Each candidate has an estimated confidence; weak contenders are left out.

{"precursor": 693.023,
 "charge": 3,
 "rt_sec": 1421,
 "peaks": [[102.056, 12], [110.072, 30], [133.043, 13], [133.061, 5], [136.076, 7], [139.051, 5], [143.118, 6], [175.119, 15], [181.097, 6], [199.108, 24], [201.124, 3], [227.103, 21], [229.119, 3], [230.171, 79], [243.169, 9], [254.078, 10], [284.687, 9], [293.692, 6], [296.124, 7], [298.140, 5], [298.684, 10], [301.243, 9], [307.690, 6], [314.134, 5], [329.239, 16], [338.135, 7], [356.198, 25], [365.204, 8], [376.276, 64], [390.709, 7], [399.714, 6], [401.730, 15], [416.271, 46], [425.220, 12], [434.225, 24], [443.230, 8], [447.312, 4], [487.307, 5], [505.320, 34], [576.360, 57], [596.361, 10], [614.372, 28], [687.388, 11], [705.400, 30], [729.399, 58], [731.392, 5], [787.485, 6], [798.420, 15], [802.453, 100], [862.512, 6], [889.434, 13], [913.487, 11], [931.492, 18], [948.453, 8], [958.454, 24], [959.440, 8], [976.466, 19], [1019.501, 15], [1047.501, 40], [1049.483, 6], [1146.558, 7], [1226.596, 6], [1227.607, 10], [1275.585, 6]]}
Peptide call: [TMT6plex]-VSPTDC[Carbamidomethyl]SAVEPEAEK[TMT6plex]
Confidence: secure
Other possibilities: none
Molecular formula: C82[13C]8H147N19[15N]2O32S
Calculated monoisotopic mass: 2076.0451 Da
Matched intensity: 73%
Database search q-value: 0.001
Precursor neutral mass: 2076.047 Da
Peptide ends: one end was not made by the enzyme
Peak assignments: 102.06 = imm E, 133.04 = imm C(cam), 181.10 = PT-18 internal, 199.11 = PT internal, 201.12 = VE-28 internal, 227.10 = EP internal, 229.12 = VE internal, 230.17 = cleaved tag, 296.12 = PTD-18 internal, 298.14 = PEA internal, 301.24 = a(1), 314.13 = PTD internal, 329.24 = b(1), 376.28 = y(1), 401.73 = y(5)^2, 416.27 = b(2), 487.31 = y(2)-18, 505.32 = y(2), 576.36 = y(3), 596.36 = b(4)-18, 614.37 = b(4), 687.39 = y(4)-18, 705.40 = y(4), 729.40 = b(5), 802.45 = y(5), 889.43 = b(6), 913.49 = y(6)-18, 931.49 = y(6), 958.45 = b(7)-18, 976.47 = b(7), 1019.50 = a(8), 1047.50 = b(8), 1146.56 = b(9)

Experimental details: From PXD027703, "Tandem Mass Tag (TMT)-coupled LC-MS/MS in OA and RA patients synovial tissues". The sample under study is from Homo sapiens. Proteins were digested with trypsin. Fragmentation was carried out by HCD, with Q Exactive as the instrument.